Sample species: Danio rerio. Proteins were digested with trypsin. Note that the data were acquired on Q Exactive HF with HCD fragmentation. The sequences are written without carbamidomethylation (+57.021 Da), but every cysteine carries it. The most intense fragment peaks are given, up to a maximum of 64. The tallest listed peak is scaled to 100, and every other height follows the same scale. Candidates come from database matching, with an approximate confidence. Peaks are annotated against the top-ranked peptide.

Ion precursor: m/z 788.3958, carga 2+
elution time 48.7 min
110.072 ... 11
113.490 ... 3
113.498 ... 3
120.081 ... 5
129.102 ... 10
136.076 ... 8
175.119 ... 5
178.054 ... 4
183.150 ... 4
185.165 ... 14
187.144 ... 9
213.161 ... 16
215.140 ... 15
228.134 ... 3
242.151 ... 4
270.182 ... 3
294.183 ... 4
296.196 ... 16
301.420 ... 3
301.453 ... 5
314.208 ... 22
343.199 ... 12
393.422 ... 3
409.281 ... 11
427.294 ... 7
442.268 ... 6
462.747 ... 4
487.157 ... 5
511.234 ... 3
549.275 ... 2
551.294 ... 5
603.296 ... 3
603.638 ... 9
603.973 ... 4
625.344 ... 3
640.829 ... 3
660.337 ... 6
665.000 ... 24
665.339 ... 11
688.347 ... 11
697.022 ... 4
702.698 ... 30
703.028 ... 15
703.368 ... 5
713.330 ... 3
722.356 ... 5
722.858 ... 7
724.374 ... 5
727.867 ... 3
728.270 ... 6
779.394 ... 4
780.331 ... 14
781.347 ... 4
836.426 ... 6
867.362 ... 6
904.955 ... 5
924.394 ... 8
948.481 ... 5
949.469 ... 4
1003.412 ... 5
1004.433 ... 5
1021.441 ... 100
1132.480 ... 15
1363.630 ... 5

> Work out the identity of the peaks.
120.081 immonium F
129.102 y1-H2O
185.165 a2
187.144 internal IT-CO
213.161 b2
215.140 internal IT
242.151 internal LQ
294.183 y2
296.196 b3-H2O
314.208 b3
343.199 internal TLQ
409.281 b4-H2O
427.294 b4
511.234 y9^2
779.394 p-H2O^2
780.331 y6
867.362 y7
924.394 y8
1003.412 y9-H2O
1004.433 y9-NH3
1021.441 y9
1132.480 y10-NH3
1363.630 y12

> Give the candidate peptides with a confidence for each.
VITLQPGSPCNDFK
Match confidence: 99%

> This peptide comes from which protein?
Disintegrin and metalloproteinase domain-containing protein 10 (adam10a, A0A1D5NT24), residues 635 to 648.

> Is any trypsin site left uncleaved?
Missed sites: 0.

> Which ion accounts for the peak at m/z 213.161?
The ion at m/z 213.161 is b2, corresponding to the first 2 residues (VI), charge 1+.

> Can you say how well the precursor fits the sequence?
The m/z should be 788.3954 in theory, so the error is +0.5 ppm.